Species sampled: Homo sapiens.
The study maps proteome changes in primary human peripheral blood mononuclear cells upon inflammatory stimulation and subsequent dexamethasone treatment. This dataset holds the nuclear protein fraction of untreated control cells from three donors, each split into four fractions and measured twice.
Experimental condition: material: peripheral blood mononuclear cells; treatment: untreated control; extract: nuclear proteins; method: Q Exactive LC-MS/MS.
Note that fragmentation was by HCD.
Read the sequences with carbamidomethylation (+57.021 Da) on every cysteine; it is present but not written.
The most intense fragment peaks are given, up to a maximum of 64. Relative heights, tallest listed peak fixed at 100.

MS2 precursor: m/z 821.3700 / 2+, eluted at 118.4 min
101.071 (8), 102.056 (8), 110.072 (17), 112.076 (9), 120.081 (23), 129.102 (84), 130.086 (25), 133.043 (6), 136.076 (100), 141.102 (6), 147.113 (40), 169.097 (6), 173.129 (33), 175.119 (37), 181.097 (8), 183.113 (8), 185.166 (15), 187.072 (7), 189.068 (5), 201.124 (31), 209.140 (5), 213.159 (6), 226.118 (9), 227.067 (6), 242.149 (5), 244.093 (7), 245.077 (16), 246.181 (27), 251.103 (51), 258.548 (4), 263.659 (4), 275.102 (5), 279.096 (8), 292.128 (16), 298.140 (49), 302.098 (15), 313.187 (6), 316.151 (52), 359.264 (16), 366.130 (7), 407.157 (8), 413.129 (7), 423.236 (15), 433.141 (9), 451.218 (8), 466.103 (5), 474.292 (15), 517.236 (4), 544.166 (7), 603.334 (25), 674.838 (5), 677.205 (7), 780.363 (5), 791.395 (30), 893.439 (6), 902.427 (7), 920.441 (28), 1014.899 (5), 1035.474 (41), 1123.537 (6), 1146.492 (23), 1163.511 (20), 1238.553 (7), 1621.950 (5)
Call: LSDYQDEGMEDIVK
Confidence: 0.99
Modified residues: none
Molecular formula: C69H108N16O28S
Calculated mass: 1640.7240 Da
Precursor error: +0.9 ppm
Share of listed intensity explained: 76%
Cleavages seen: 10 of 13
Observed mass: 1640.725 Da
Residues the ladder does not order: L1-S2, Y4-Q5, G8-M9
Labelled peaks:
101.071 8 imm. Q
102.056 8 imm. E
110.072 17 n/a
112.076 9 n/a
120.081 23 n/a
129.102 84 y1-18
130.086 25 y1-17
133.043 6 n/a
136.076 100 imm. Y
141.102 6 n/a
147.113 40 y1
169.097 6 n/a
173.129 33 a2
175.119 37 n/a
181.097 8 n/a
183.113 8 b2-18
185.166 15 int. IV-28
187.072 7 int. EG
189.068 5 int. GM
201.124 31 b2
209.140 5 n/a
213.159 6 int. IV
226.118 9 n/a
227.067 6 int. DE-18
242.149 5 n/a
244.093 7 int. QD
245.077 16 int. DE
246.181 27 y2
251.103 51 int. DY-28
258.548 4 n/a
263.659 4 n/a
275.102 5 n/a
279.096 8 int. DY
292.128 16 int. YQ
298.140 49 b3-18
302.098 15 int. DEG
313.187 6 n/a
316.151 52 b3
359.264 16 y3
366.130 7 int. SDY
407.157 8 int. DYQ
413.129 7 n/a
423.236 15 n/a
433.141 9 int. DEGM
451.218 8 n/a
466.103 5 n/a
474.292 15 y4
517.236 4 n/a
544.166 7 n/a
603.334 25 y5
674.838 5 n/a
677.205 7 n/a
780.363 5 n/a
791.395 30 y7
893.439 6 n/a
902.427 7 y8-18
920.441 28 y8
1014.899 5 n/a
1035.474 41 y9
1123.537 6 n/a
1146.492 23 y10-17
1163.511 20 n/a
1238.553 7 n/a
1621.950 5 n/a